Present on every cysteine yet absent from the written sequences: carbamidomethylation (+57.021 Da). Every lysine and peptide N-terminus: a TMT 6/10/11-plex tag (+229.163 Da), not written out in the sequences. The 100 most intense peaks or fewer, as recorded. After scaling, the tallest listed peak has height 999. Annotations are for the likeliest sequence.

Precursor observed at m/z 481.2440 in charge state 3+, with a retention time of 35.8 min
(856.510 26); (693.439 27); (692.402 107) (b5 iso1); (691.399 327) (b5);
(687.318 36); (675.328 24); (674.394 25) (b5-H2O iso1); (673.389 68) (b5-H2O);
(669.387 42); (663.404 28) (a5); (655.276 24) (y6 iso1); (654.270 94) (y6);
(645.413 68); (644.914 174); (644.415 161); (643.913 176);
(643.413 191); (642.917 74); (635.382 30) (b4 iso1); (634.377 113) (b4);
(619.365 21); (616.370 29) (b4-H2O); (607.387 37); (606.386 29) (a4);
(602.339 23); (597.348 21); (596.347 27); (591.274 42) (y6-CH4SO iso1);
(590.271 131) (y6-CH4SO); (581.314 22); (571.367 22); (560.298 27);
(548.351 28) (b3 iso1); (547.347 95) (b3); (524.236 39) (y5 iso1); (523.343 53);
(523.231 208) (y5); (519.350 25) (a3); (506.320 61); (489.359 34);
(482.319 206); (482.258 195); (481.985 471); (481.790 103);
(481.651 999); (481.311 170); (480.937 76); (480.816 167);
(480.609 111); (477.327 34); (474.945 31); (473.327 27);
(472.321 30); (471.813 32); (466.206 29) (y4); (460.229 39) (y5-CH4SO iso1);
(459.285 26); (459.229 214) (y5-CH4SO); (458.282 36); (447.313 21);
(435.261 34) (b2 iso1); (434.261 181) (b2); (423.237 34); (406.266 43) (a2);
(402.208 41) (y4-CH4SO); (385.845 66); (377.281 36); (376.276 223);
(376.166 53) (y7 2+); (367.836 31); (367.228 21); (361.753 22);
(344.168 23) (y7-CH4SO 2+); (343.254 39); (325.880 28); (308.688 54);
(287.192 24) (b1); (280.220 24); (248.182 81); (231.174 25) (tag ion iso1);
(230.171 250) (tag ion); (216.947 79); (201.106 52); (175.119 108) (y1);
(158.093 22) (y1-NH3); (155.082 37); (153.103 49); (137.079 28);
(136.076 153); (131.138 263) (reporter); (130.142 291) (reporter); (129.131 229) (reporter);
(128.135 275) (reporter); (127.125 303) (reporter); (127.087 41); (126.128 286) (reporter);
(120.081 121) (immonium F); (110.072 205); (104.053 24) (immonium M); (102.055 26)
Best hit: GFLSGPMGSGM(+15.99)R [almost certain, 99%]
Modifications: oxidation on M11
Theoretical neutral mass: 1440.7056 Da
Intensity explained: 44%
Cleavages seen: 9 of 11
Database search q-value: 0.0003
Measured neutral mass: 1440.710 Da
Order taken from the database: S9-M11

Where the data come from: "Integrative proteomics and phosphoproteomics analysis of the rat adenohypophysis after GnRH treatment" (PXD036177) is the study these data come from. Sample origin: Rattus norvegicus. The sample: material: adenohypophysis; multiplexed conditions: negative control and GnRH (gonadorelin) treated. The proteins underwent trypsin digestion. Fragmentation: HCD; instrument: Q Exactive HF.